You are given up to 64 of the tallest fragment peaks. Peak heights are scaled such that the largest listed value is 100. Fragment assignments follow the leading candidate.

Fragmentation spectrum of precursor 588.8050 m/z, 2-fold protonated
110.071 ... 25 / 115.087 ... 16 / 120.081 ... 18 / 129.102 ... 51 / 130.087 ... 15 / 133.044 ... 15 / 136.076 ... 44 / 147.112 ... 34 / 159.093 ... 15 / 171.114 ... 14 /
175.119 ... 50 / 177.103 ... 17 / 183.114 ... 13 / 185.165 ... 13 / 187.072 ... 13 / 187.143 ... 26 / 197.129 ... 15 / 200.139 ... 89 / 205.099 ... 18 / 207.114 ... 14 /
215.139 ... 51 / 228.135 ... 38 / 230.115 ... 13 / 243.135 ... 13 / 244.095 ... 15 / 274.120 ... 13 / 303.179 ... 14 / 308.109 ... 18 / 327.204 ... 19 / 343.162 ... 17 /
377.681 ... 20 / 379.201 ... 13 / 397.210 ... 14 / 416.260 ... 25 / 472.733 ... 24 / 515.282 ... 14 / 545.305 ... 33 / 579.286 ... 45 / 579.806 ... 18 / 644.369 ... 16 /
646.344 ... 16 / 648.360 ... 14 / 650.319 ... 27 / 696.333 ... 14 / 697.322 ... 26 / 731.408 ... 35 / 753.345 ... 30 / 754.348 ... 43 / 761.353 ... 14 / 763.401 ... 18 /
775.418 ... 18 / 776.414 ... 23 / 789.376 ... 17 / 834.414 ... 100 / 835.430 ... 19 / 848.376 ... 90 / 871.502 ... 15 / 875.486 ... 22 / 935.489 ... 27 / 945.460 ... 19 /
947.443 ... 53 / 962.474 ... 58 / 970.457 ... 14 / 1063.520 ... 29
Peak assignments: 175.119 y1; 187.143 a2; 197.129 b2-H2O; 215.139 b2; 303.179 y2; 416.260 y3; 472.733 y8-H2O²⁺; 545.305 y4; 579.806 precursor-H2O²⁺; 644.369 y5; 731.408 y6; 761.353 b7; 834.414 y7; 962.474 y8; 1063.520 y9
Best candidate: ITQCSVEIQR (99%)
Elemental formula: C48H85N15O17S
Monoisotopic mass: 1175.5969 Da
Precursor error: -1.2 ppm
Cleavages seen: 9 of 9
Neutral mass: 1175.595 Da
Stretches of unproven order: none

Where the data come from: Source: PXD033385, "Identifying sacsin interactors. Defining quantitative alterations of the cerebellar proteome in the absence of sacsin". The study covers Homo sapiens and Mus musculus. Experimental condition: strain: C57BL/6; material: cerebellum; genotype: Sacs knockout; extract: whole tissue lysate (8 M urea); method: Orbitrap Exploris 480. Enzymatic digestion was performed using trypsin. Which fragmentation method? HCD.